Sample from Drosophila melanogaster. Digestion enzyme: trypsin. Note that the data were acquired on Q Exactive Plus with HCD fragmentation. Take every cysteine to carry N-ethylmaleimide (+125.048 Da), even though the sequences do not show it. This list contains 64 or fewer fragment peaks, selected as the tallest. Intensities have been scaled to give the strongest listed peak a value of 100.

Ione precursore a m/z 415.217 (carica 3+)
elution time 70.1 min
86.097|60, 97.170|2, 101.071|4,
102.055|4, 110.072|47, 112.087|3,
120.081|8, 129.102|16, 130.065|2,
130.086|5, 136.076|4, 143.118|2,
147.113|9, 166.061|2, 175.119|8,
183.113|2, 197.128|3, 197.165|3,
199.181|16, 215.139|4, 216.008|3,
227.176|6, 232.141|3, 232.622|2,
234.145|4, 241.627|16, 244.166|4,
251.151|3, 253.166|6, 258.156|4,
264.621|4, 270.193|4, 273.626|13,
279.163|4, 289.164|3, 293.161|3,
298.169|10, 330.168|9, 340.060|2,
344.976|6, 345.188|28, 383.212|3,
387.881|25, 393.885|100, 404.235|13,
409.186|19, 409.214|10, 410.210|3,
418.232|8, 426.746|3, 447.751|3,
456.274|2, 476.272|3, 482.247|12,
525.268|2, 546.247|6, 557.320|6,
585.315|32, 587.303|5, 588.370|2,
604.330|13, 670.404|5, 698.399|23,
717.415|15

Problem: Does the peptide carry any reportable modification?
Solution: Yes, as follows: oxidation on M8.

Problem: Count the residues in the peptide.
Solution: It contains 9 residues.

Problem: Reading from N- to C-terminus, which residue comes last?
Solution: Arginine, R.

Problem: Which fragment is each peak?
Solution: y1 (175.12) | y3 (409.19) | y4 (546.25) | y4++ (273.63) | y5++ (330.17) | b2 (270.19) | b3 (456.27) | b4 (585.32) | b4++ (293.16) | b5 (698.40) | b6++ (418.23) | y2-CH4SO (258.16) | y3-CH4SO (345.19) | y4-CH4SO (482.25) | y4-CH4SO++ (241.63) | y4-H2O++ (264.62) | y5-CH4SO++ (298.17) | b2-NH3 (253.17) | a4 (557.32) | a5 (670.40) | p-CH4SO+++ (393.89) | p-H2O+++ (409.21) | Imm-L/I (86.10) | Imm-E (102.06) | Imm-H (110.07) | Imm-R-NH3 (112.09)

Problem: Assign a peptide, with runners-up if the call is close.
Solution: LRWELHSM[Oxidation]R
Posterior probability: 0.99

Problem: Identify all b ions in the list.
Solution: b2, b3, b4, b5 and b6.

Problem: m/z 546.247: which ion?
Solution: That peak, m/z 546.247, is y4: the last 4 residues (HSMR), charge 1+.